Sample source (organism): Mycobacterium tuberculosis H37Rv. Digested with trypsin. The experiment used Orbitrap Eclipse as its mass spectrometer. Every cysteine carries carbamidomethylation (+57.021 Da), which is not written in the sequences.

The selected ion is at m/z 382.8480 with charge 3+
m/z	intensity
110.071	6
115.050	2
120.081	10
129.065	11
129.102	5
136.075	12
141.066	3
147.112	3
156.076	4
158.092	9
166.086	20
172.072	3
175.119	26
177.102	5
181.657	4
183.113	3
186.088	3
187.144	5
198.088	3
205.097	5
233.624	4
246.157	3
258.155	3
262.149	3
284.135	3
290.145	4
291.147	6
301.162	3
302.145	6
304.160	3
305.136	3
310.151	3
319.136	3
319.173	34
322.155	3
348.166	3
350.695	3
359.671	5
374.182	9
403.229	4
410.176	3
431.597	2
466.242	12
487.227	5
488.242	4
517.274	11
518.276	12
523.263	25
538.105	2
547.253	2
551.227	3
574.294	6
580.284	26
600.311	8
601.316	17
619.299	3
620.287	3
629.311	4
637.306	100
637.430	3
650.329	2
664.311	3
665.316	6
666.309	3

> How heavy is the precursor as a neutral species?
Take the m/z, subtract 1.00728, multiply what remains by 3, and you get 1145.522 Da.

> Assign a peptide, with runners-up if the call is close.
1) HGQSYGNVER: high

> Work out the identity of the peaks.
mz,ion
110.071,immonium H
136.075,immonium Y
158.092,y1-NH3
175.119,y1
304.160,y2
305.136,b3-H2O
403.229,y3
410.176,b4
517.274,y4
574.294,y5

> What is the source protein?
Probable phosphoglycerate mutase (Phosphoglyceromutase) (Phosphoglycerate phosphomutase) (Rv3837c, P96241), residues 10 to 19.

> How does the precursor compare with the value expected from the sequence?
Referenced to the computed m/z of 382.8477, the error is +0.7 ppm.

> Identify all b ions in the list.
b4.